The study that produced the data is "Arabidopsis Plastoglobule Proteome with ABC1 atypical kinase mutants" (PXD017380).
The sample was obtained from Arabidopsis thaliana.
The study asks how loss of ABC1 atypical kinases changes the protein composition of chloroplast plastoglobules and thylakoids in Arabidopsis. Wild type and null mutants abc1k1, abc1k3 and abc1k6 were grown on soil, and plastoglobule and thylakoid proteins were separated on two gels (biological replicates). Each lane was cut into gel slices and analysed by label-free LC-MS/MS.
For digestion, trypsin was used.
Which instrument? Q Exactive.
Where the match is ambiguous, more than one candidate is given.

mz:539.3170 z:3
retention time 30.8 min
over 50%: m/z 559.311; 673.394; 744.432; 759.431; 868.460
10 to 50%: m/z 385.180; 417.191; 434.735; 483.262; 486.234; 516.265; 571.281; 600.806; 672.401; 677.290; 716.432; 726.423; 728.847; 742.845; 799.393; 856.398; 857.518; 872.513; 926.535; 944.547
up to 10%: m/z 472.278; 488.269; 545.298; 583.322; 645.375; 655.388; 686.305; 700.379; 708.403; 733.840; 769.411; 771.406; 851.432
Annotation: 472.278 is y4+, 559.311 is y5+ +S, 672.401 is y6+ +L, 759.431 is y7+ +S, 872.513 is y8+ +L, 673.394 is b7+, 744.432 is b8+ +A, 857.518 is b9+ +L, 944.547 is b10+ +S, 655.388 is b7-H2O+, 726.423 is b8-H2O+, 926.535 is b10-H2O+, 716.432 is a8+
Plausible peptides:
* KIVSSTGALSLSEVPK [90%]
Modifications: none
Formula: C71H126N18O24
Monoisotopic mass: 1614.9192 Da
Error: +6.1 ppm
Intensity explained: 56%
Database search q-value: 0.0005
Order not fixed by the main ion series: K1-G7, E13-K16